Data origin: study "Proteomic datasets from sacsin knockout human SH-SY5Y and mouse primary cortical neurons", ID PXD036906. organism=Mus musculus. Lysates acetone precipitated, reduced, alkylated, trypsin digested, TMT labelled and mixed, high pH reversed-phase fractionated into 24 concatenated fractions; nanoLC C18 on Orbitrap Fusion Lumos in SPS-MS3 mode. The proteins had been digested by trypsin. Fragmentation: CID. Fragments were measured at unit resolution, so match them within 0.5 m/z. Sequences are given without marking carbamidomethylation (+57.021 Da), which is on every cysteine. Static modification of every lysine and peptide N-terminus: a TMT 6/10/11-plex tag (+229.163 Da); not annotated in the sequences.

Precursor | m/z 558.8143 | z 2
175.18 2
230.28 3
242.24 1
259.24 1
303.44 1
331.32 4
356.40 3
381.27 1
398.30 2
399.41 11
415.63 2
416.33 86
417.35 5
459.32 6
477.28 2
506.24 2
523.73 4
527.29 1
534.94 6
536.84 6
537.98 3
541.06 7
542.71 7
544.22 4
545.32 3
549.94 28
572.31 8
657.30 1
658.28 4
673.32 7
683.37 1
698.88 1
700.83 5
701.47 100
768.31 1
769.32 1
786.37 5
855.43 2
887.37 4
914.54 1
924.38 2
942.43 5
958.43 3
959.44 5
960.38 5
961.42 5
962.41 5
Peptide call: TQIEPGSR
Match confidence: 0.99
Modifications: only the fixed ones
Precursor error: +0.2 ppm
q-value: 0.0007
Peak annotations:
* 175.18 = y1
* 331.32 = b1
* 399.41 = y4-NH3
* 416.33 = y4
* 417.35 = y4 13C
* 459.32 = b2
* 549.94 = precursor-H2O++
* 572.31 = b3
* 658.28 = y6
* 701.47 = b4
* 786.37 = y7
* 855.43 = b6
* 942.43 = b7